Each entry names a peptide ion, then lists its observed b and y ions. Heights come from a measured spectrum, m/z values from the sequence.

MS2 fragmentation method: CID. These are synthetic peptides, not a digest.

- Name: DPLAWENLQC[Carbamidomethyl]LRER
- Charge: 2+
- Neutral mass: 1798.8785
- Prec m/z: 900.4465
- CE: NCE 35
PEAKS
304.162  1 "y2"
326.171  1 "b3"
397.208  1 "b4"
460.263  1 "y3"
544.785  1 "y8²⁺"
573.347  1 "y4"
583.287  1 "b5"
609.306  1 "y9²⁺"
702.346  1 "y10²⁺"
712.330  1 "b6"
733.377  1 "y5"
737.865  1 "y11²⁺"
748.869  1 "b12²⁺"
794.407  1 "y12²⁺"
813.391  1 "b13²⁺"
826.373  1 "b7"
842.933  100 "y13²⁺"
861.436  1 "y6"
939.457  1 "b8"
974.520  1 "y7"
1067.516  1 "b9"
1088.563  1 "y8"
1217.606  1 "y9"
1227.546  1 "b10"
1340.630  1 "b11"
1403.685  1 "y10"
1474.722  1 "y11"
1496.731  1 "b12"
1625.774  1 "b13"

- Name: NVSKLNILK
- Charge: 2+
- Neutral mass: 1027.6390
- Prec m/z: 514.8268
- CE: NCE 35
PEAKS
147.113  2 "y1"
214.119  17 "b2"
215.126  2 "b4²⁺"
244.166  2 "y4²⁺"
260.197  6 "y2"
300.708  1 "y5²⁺"
301.151  3 "b3"
364.755  1 "y6²⁺"
373.281  4 "y3"
385.232  4 "b7²⁺"
408.271  26 "y7²⁺"
429.246  4 "b4"
441.774  1 "b8²⁺"
457.805  17 "y8²⁺"
487.324  25 "y4"
542.330  3 "b5"
600.408  23 "y5"
656.373  4 "b6"
728.503  14 "y6"
769.457  13 "b7"
815.535  100 "y7"
882.541  13 "b8"
914.603  1 "y8"

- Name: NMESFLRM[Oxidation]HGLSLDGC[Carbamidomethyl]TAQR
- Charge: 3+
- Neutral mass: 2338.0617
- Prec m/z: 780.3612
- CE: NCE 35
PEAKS
238.135  1 "y4²⁺"
246.091  8 "b2"
303.178  4 "y2"
318.150  1 "y5²⁺"
346.661  1 "y6²⁺"
374.215  5 "y3"
375.133  14 "b3"
404.174  2 "y7²⁺"
439.713  4 "b7²⁺"
462.165  7 "b4"
475.262  5 "y4"
504.232  5 "y9²⁺"
513.231  1 "b8²⁺"
560.774  7 "y10²⁺"
581.760  31 "b9²⁺"
589.285  10 "y11²⁺"
609.234  8 "b5"
610.271  46 "b10²⁺"
635.293  32 "y5"
657.815  11 "y12²⁺"
666.813  79 "b11²⁺"
692.314  100 "y6"
710.329  59 "b12²⁺"
722.318  11 "b6"
731.332  13 "y13²⁺"
766.871  28 "b13²⁺"
807.341  70 "y7"
809.383  28 "y14²⁺"
824.385  70 "b14²⁺"
852.895  7 "b15²⁺"
865.925  5 "y15²⁺"
878.419  8 "b7"
920.425  43 "y8"
932.911  7 "b16²⁺"
939.459  12 "y16²⁺"
982.975  49 "y17²⁺"
983.434  49 "b17²⁺"
1007.457  95 "y9"
1018.953  7 "b18²⁺"
1025.454  11 "b8"
1047.496  48 "y18²⁺"
1082.982  19 "b19²⁺"
1113.017  3 "y19²⁺"
1120.542  17 "y10"
1162.513  19 "b9"
1177.563  36 "y11"
1219.535  5 "b10"
1314.622  5 "y12"
1332.619  4 "b11"

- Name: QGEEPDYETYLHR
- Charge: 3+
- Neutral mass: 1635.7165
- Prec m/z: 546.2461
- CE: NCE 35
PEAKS
175.119  2 "y1"
186.087  1 "b2"
213.135  1 "y3²⁺"
294.666  2 "y4²⁺"
312.178  4 "y2"
315.130  1 "b3"
345.190  8 "y5²⁺"
409.711  6 "y6²⁺"
425.262  9 "y3"
444.173  1 "b4"
491.243  14 "y7²⁺"
588.325  13 "y4"
597.283  100 "y9²⁺"
656.252  2 "b6"
661.804  14 "y10²⁺"
689.373  10 "y5"
726.326  7 "y11²⁺"
731.810  2 "b12²⁺"
754.836  5 "y12²⁺"
818.416  3 "y6"
819.316  1 "b7"
948.358  1 "b8"
981.479  1 "y7"
1049.406  1 "b9"
1096.506  1 "y8"
1193.559  1 "y9"
1325.553  1 "b11"

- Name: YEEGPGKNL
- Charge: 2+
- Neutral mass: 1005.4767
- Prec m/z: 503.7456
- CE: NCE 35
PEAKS
216.134  1 "y4²⁺"
246.145  11 "y2"
293.113  87 "b2"
293.171  87 "y6²⁺"
357.693  2 "y7²⁺"
374.240  7 "y3"
381.177  1 "b7²⁺"
422.156  32 "b3"
422.214  32 "y8²⁺"
431.261  5 "y4"
438.198  39 "b8²⁺"
479.177  18 "b4"
528.314  38 "y5"
576.230  2 "b5"
585.336  59 "y6"
633.251  4 "b6"
714.378  100 "y7"
761.346  37 "b7"
843.421  7 "y8"
875.389  15 "b8"

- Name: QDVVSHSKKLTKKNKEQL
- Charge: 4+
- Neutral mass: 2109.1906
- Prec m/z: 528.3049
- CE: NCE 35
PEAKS
244.093  3 "b2"
253.817  1 "y6³⁺"
259.153  1 "y4²⁺"
260.160  1 "y2"
294.487  1 "b8³⁺"
296.515  1 "y7³⁺"
330.198  1 "y8³⁺"
337.186  1 "b9³⁺"
343.161  2 "b3"
374.880  1 "b10³⁺"
377.180  1 "b7²⁺"
380.222  14 "y6²⁺"
389.203  1 "y3"
410.591  3 "y10³⁺"
441.227  2 "b8²⁺"
442.230  2 "b4"
451.261  2 "b12³⁺"
453.289  4 "y11³⁺"
482.300  32 "y12³⁺"
493.960  2 "b13³⁺"
494.793  3 "y8²⁺"
505.275  5 "b9²⁺"
517.298  11 "y4"
527.986  1 "y13³⁺"
551.335  26 "y9²⁺"
556.997  100 "y14³⁺"
561.817  1 "b10²⁺"
590.019  68 "y15³⁺"
612.341  7 "b11²⁺"
615.382  10 "y10²⁺"
617.686  5 "b16³⁺"
623.042  55 "y16³⁺"
631.341  12 "y5"
666.321  4 "b6"
676.388  3 "b12²⁺"
679.430  10 "y11²⁺"
722.946  18 "y12²⁺"
740.436  1 "b13²⁺"
753.353  1 "b7"
759.436  8 "y6"
791.475  1 "y13²⁺"
797.457  1 "b14²⁺"
834.991  1 "y14²⁺"
881.448  1 "b8"
884.526  1 "y15²⁺"
887.531  1 "y7"
926.026  1 "b16²⁺"
934.060  1 "y16²⁺"
988.579  1 "y8"
991.573  1 "y17²⁺"
1009.543  1 "b9"
1101.663  1 "y9"

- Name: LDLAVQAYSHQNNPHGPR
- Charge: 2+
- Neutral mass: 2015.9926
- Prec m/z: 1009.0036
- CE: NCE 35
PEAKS
329.193  10 "y3"
342.202  2 "b3"
413.239  5 "b4"
466.252  4 "y4"
512.308  4 "b5"
528.758  2 "y9²⁺"
563.305  49 "y5"
572.274  2 "y10²⁺"
640.366  3 "b6"
653.805  2 "y11²⁺"
670.833  1 "b12²⁺"
677.348  15 "y6"
689.324  6 "y12²⁺"
711.404  5 "b7"
727.855  1 "b13²⁺"
753.353  10 "y13²⁺"
776.381  1 "b14²⁺"
791.391  27 "y7"
802.887  19 "y14²⁺"
838.406  15 "y15²⁺"
844.911  2 "b15²⁺"
873.421  3 "b16²⁺"
874.467  6 "b8"
894.948  100 "y16²⁺"
919.449  32 "y8"
952.462  4 "y17²⁺"
961.499  3 "b9"
1056.508  37 "y9"
1098.558  8 "b10"
1143.540  58 "y10"
1226.616  13 "b11"
1306.604  44 "y11"
1340.659  9 "b12"
1377.641  35 "y12"
1454.702  30 "b13"
1505.699  19 "y13"
1551.755  1 "b14"
1604.768  3 "y14"
1675.805  1 "y15"
1688.814  11 "b15"
1745.835  5 "b16"
1842.888  1 "b17"

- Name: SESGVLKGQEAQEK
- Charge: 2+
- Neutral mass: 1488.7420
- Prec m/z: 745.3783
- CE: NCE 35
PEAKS
217.082  2 "b2"
276.155  4 "y2"
304.114  2 "b3"
351.195  1 "b7²⁺"
361.135  3 "b4"
404.214  3 "y3"
459.238  1 "y8²⁺"
460.204  8 "b5"
475.251  17 "y4"
508.256  1 "b10²⁺"
515.780  3 "y9²⁺"
543.775  1 "b11²⁺"
565.314  5 "y10²⁺"
573.288  9 "b6"
593.825  11 "y11²⁺"
604.294  10 "y5"
637.341  72 "y12²⁺"
672.326  1 "b13²⁺"
701.383  6 "b7"
701.862  6 "y13²⁺"
732.352  3 "y6"
758.404  4 "b8"
789.374  100 "y7"
886.463  7 "b9"
917.469  48 "y8"
1015.505  15 "b10"
1030.553  41 "y9"
1086.543  6 "b11"
1129.621  2 "y10"
1186.643  2 "y11"
1214.601  8 "b12"
1273.675  4 "y12"
1343.644  8 "b13"

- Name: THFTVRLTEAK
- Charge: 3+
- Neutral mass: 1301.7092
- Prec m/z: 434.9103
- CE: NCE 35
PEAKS
147.113  3 "y1"
174.100  1 "y3²⁺"
193.595  1 "b3²⁺"
218.150  27 "y2"
224.624  1 "y4²⁺"
239.114  23 "b2"
244.119  1 "b4²⁺"
281.166  1 "y5²⁺"
293.653  1 "b5²⁺"
347.193  1 "y3"
359.216  1 "y6²⁺"
371.703  1 "b6²⁺"
386.182  5 "b3"
408.751  3 "y7²⁺"
428.245  1 "b7²⁺"
448.240  1 "y4"
459.274  8 "y8²⁺"
478.769  2 "b8²⁺"
487.230  1 "b4"
532.809  100 "y9²⁺"
543.291  69 "b9²⁺"
561.324  2 "y5"
578.809  9 "b10²⁺"
586.298  1 "b5"
601.338  4 "y10²⁺"
717.425  1 "y6"
742.399  1 "b6"
816.494  1 "y7"
855.484  1 "b7"
917.541  1 "y8"
956.531  1 "b8"
1064.610  1 "y9"
1085.574  1 "b9"